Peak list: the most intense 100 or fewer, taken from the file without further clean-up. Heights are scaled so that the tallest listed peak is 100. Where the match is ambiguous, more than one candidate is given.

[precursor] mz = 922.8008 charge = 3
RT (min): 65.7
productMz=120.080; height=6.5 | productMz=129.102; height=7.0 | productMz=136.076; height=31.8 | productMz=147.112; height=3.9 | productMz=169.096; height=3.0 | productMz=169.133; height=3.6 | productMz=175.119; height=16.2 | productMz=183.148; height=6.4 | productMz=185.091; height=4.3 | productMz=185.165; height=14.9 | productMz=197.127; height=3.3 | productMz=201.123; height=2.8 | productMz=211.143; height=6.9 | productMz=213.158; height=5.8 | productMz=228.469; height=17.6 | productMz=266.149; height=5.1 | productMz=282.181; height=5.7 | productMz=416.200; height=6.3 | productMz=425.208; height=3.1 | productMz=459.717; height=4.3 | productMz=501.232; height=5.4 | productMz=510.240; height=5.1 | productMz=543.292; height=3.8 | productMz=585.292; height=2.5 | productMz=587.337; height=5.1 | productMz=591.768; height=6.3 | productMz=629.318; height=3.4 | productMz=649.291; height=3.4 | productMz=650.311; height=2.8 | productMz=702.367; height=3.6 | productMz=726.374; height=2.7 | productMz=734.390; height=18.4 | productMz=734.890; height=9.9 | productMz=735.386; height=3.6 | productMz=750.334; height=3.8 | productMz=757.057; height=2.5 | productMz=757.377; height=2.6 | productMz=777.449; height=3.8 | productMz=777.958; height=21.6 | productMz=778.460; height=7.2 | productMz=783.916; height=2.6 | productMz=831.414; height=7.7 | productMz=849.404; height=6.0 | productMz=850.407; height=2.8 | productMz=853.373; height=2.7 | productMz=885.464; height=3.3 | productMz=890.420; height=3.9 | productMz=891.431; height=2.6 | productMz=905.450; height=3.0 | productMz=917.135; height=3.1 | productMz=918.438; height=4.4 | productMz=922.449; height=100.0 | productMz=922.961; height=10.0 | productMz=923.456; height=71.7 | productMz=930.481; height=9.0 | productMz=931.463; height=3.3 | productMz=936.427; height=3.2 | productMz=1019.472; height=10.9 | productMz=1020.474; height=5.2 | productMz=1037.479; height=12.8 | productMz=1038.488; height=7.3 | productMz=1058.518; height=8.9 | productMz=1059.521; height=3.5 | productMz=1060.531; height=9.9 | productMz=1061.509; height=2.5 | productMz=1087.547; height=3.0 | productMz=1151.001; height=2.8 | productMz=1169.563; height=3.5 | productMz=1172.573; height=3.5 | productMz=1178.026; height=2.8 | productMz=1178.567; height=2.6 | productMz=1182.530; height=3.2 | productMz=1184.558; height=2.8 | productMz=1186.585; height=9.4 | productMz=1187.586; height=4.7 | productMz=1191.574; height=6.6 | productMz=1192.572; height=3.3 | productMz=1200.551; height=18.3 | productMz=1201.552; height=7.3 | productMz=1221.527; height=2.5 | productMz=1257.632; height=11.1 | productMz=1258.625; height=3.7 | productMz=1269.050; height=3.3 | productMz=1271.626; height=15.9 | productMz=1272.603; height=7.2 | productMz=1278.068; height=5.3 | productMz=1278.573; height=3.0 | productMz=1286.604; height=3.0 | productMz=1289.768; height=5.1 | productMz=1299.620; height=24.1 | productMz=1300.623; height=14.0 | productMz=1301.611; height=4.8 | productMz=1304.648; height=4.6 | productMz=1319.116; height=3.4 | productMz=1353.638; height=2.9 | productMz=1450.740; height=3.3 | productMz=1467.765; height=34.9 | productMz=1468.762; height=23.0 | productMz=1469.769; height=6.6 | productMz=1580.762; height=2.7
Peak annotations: 175.119 [y1], 587.337 [y4], 702.367 [y5], 831.414 [y6], 930.481 [y7], 1058.518 [y8], 1186.585 [y9], 1257.632 [y10], 629.318 [y10²⁺], 1467.765 [y12], 734.390 [y12²⁺], 783.916 [y13²⁺], 649.291 [b5], 750.334 [b6], 849.404 [b7], 425.208 [b7²⁺], 936.427 [b8], 1037.479 [b9], 1200.551 [b10], 1299.620 [b11], 650.311 [b11²⁺], 1580.762 [b14], 1169.563 [y9-NH3], 585.292 [y9-NH3²⁺], 1450.740 [y12-NH3], 1172.573 [y20-H2O²⁺], 416.200 [b7-H2O²⁺], 918.438 [b8-H2O], 459.717 [b8-H2O²⁺], 1019.472 [b9-H2O], 510.240 [b9-H2O²⁺], 1182.530 [b10-H2O], 591.768 [b10-H2O²⁺], 1271.626 [a11], 917.135 [precursor-NH3³⁺], 169.133 [int VP-CO], 183.148 [int PL-CO], 197.127 [int VP], 201.123 [int TV], 211.143 [int PL], 282.181 [int PLA], 120.080 [Imm-F], 136.076 [Imm-Y], 734.890 [y12²⁺+i], 735.386 [y12²⁺+2i], 850.407 [b7+i], 1020.474 [b9-H2O+i], 1038.488 [b9+i], 1059.521 [y8+i], 1187.586 [y9+i], 1201.552 [b10+i], 1258.625 [y10+i], 1300.623 [b11+i], 1468.762 [y12+i], 1469.769 [y12+2i]
Sequences that fit:
1. RTFDETVSTYVPLAQQVEDFHKR, probability 0.99
Modifications: none
Chemical formula: C123H188N34O39
Backbone bonds with an ion: 15 of 22
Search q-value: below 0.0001
Protein: Targeting protein for Xklp2 (TPX2, Q9ULW0)
Position in protein: 315-337
Measured neutral mass: 2765.381 Da
Stretches of unproven order: R1-E5, P12-L13, F20-K22

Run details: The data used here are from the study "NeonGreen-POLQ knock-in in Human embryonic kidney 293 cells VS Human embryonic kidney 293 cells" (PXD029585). The sample originates from Homo sapiens. Nuclear extracts (5 mg) immunoprecipitated with mNeonGreen-Trap magnetic agarose beads, on-bead trypsin/LysC digestion, C18 StageTip desalting; label-free nanoLC-MS/MS on Orbitrap Exploris 480. The sample: strain: HEK-293T; material: nuclear extract; extract: mNeonGreen-Trap immunoprecipitation. The sample was digested using trypsin. The measurements used Orbitrap Exploris 480 as the mass spectrometer and HCD for fragmentation.